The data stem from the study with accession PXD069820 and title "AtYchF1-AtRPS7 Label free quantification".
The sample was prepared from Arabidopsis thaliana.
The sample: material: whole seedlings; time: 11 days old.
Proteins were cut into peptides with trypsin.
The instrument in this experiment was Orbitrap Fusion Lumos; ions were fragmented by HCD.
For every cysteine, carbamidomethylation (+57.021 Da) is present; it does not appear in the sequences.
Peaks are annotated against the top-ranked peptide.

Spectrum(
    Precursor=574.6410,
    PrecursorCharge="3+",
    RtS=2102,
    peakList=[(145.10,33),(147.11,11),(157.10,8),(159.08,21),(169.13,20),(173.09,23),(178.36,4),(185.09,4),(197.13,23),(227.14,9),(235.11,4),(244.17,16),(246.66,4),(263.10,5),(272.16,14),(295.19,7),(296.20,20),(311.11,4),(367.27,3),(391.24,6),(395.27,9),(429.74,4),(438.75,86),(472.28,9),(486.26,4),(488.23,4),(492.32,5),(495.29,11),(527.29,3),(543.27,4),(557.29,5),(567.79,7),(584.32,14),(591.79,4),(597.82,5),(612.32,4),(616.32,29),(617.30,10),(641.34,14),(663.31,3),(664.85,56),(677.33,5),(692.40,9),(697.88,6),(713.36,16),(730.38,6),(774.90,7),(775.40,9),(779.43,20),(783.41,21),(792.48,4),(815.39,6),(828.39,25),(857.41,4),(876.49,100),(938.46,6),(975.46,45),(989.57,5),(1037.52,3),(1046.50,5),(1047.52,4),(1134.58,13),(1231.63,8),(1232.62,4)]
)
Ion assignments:
- 147.11: y1
- 157.10: b1
- 597.82: y9^2
- 641.34: y10^2
- 697.88: y11^2
- 774.90: y13-NH3^2
- 775.40: y13-NH3^2 isotope
- 783.41: y13^2
Possible sequences:
1. (+43.01)-IGNLSFQNYRPNKK	toss-up